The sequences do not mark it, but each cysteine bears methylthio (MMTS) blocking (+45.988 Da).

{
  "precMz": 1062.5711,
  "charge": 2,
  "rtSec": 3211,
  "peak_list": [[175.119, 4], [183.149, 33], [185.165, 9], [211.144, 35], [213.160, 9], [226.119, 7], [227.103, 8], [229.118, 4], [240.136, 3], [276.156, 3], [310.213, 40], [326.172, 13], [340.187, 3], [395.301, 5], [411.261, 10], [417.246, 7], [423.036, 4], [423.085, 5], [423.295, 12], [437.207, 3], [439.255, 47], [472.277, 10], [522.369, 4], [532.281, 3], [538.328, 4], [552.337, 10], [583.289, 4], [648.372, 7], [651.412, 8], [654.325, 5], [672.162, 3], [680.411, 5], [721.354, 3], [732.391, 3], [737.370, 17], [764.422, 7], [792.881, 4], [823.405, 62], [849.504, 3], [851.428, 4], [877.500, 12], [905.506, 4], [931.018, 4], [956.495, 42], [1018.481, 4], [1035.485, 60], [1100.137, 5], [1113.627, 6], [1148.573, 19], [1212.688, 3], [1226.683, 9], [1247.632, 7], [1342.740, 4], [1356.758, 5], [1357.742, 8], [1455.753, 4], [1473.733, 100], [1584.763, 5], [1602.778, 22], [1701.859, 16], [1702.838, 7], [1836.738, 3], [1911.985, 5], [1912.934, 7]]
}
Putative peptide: IVPIVEPEVLPDGPHDLER (secure)
Theoretical neutral mass: 2123.1263 Da
Error: +0.6 ppm
Cleavages seen: 11 of 18
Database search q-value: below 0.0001
Protein: Fructose-bisphosphate aldolase (LOC103518844, A0A1S3DJC1)
Taxon: Diaphorina citri
Neutral mass: 2123.128 Da
Residues whose order the peaks leave open: I1-V2, P7-E8, P11-D12, G13-D16, L17-E18
Fragment ions: y(1) at 175.12, y(3) at 417.25, y(7) at 823.41, y(9) at 1035.49, y(10) at 1148.57, y(11) at 1247.63, y(13) at 1473.73, y(13)++ at 737.37, y(14) at 1602.78, y(15) at 1701.86, y(15)++ at 851.43, y(17) at 1911.99, y(17)++ at 956.50, b(2) at 213.16, b(3) at 310.21, b(4) at 423.30, b(5) at 522.37, b(6) at 651.41, b(8) at 877.50, y(14)-H2O at 1584.76, y(14)-H2O++ at 792.88, a(2) at 185.17, a(4) at 395.30, a(8) at 849.50, int. PI-CO at 183.15, int. PI at 211.14, int. EP at 227.10, int. VE at 229.12, int. VEP at 326.17, int. PIVE at 439.26

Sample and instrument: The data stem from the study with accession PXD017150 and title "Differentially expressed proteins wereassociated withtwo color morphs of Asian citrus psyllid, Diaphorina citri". Sample organism: Diaphorina citri. The study compares protein profiles of blue and non-blue (gray and yellow) color morphs of the Asian citrus psyllid, which differ in flight capacity and in how efficiently they transmit the Huanglongbing-associated bacterium. It also asks how infection with that bacterium changes the abundance of immunity-related proteins in each morph. enzyme=trypsin. The mass spectrometer was Q Exactive.